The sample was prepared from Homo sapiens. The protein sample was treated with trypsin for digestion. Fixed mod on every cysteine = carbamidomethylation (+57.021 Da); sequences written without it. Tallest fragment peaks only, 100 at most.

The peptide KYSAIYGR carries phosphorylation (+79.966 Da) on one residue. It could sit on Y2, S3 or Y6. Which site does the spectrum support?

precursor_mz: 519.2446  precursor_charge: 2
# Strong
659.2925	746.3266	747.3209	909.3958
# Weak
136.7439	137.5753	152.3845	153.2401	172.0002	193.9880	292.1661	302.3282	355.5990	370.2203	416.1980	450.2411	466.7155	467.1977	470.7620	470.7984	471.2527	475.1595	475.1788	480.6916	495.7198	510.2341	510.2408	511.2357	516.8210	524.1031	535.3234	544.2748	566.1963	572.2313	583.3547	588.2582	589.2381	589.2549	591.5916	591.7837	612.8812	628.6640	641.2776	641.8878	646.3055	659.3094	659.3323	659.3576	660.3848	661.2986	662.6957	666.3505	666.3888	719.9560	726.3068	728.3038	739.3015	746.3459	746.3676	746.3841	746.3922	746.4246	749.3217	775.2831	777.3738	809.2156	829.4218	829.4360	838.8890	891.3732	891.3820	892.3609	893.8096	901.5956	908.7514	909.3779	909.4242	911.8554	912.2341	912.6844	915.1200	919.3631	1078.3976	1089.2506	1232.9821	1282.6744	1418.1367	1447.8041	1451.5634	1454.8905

When tested against y(3) at 475.1788, y(4) at 588.2582 and y(5) at 659.2925, the placement at Y6 holds and the placement at S3 does not. What is seen for b(2) at 292.1661, y(5) at 659.2925 and y(6) at 746.3266 fits Y6 and does not fit Y2. So it is Y6: KYSAIY(ph)GR.

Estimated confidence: confident, 99%
What each peak is:
746.3266  y(6)
659.2925  y(5)
510.2408  p-H2O++
292.1661  b(2)
891.3732  y(7)-H2O
475.1788  y(3)
728.3038  y(6)-H2O
909.3779  y(7)
892.3609  y(7)-NH3
588.2582  y(4)
450.2411  b(4)